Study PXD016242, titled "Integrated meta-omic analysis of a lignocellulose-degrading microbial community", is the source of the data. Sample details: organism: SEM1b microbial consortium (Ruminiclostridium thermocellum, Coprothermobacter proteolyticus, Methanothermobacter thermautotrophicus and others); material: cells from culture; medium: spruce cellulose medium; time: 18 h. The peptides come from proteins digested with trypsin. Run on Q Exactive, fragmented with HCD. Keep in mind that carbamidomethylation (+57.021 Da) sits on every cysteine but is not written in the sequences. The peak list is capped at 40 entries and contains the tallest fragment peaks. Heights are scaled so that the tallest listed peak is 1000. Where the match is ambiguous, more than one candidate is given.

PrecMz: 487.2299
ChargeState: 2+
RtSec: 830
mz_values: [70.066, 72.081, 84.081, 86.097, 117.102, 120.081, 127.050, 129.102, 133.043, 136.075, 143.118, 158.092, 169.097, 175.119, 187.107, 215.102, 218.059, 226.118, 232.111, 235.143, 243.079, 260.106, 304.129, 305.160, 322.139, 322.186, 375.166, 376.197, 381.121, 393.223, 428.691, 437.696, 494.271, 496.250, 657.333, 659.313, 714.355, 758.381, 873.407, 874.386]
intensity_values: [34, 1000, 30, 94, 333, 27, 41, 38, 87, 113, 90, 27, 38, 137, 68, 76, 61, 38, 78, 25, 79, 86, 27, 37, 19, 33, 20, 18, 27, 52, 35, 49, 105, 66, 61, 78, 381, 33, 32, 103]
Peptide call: VCGYTAFR
Confidence in the match: almost certain
Modified residues: only the fixed ones
Elemental formula: C43H64N12O12S
Calculated monoisotopic mass: 972.4487 Da
Matched intensity: 68%
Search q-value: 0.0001
Protein's organism: Coprothermobacter proteolyticus
Neutral mass: 972.445 Da
Peak labels:
- immonium V, 72.081
- immonium F, 120.081
- immonium C(cam), 133.043
- immonium Y, 136.075
- y1-NH3, 158.092
- y1, 175.119
- internal CG, 218.059
- a2, 232.111
- b2, 260.106
- internal GYT-H2O, 304.129
- y2-NH3, 305.160
- internal GYT, 322.139
- y2, 322.186
- y3-NH3, 376.197
- internal CGY, 381.121
- y3, 393.223
- y7-H2O^2, 428.691
- y7^2, 437.696
- y4, 494.271
- y5, 657.333
- y6, 714.355
- y7, 874.386